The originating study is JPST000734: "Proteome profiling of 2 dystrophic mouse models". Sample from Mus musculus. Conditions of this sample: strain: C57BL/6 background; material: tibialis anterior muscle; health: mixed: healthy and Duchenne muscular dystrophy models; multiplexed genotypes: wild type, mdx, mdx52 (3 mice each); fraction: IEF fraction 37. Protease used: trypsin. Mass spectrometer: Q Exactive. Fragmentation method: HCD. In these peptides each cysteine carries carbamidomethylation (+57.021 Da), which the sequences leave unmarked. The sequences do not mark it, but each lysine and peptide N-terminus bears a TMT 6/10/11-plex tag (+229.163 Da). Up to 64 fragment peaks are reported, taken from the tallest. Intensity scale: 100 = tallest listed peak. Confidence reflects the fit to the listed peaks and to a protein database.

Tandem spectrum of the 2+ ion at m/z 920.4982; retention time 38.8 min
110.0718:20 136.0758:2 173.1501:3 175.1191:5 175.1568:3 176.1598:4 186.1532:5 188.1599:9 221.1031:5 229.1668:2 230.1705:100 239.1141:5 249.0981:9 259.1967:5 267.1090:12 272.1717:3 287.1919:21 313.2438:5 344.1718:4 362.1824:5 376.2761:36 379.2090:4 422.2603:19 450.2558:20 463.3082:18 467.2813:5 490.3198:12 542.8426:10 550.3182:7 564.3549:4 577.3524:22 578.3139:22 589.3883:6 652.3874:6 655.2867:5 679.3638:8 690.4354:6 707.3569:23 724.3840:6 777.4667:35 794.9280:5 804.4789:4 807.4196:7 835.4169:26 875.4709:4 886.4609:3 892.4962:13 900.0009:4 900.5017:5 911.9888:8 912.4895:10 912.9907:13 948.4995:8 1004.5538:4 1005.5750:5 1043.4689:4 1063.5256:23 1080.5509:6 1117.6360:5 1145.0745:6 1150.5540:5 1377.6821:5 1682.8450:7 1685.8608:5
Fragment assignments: 376.2761 y1 +K, 463.3082 y2 +S, 577.3524 y3 +N, 690.4354 y4 +L, 777.4667 y5 +S, 892.4962 y6 +D, 1005.5750 y7 +I, 287.1919 b1 +G, 450.2558 b2 +Y, 578.3139 b3 +Q, 707.3569 b4 +E, 835.4169 b5 +Q, 948.4995 b6 +I, 1063.5256 b7 +D, 1150.5540 b8 +S, 1377.6821 b10 +LN, 875.4709 y6-NH3, 259.1967 a1, 422.2603 a2, 550.3182 a3, 679.3638 a4, 807.4196 a5, 911.9888 p-NH3 2+, 136.0758 immonium Y, 230.1705 intact tag, 912.4895 p-NH3 2+ 13C, 912.9907 p-NH3 2+ 13C2
Top candidate: GYQEQIDSLNSK - 99%
Mods: only the fixed ones | Chemical formula: C74[13C]8H132N18[15N]2O27 | Monoisotopic mass: 1838.9780 Da | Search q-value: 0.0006 | Protein: Nesprin-1 (Syne1, Q6ZWR6) | Neutral mass: 1838.982 Da | Order not shown by the fragments: none